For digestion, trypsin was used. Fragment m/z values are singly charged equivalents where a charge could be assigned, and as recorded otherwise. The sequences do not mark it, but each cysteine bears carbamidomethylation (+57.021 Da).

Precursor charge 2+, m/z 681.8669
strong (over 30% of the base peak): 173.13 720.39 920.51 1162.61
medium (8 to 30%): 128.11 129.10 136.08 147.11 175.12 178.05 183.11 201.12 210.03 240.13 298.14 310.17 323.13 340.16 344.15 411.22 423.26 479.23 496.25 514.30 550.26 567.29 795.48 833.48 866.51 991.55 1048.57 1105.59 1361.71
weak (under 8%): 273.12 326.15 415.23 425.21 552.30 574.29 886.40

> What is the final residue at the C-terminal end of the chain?
Lysine, symbol K.

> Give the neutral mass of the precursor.
The neutral mass is 1361.719 Da, from (m/z − 1.00728) × 2.

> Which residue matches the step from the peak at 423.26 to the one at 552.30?
The residue matching the gap of 129.04 is glutamate (E), residue mass 129.04.

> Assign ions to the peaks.
129.10	y1-18
136.08	Y immonium
147.11	y1
173.13	a2
183.11	b2-18
201.12	b2
240.13	b3-18
273.12	int TGGG
298.14	int PAE
310.17	y2
411.22	int LPAE
423.26	y3
425.21	b6-18
552.30	y4
574.29	int PAELY
720.39	y6
833.48	y7
920.51	y8
991.55	y9
1048.57	y10
1105.59	y11
1162.61	y12

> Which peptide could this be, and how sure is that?
* VTGGGASLPAELYK (99%)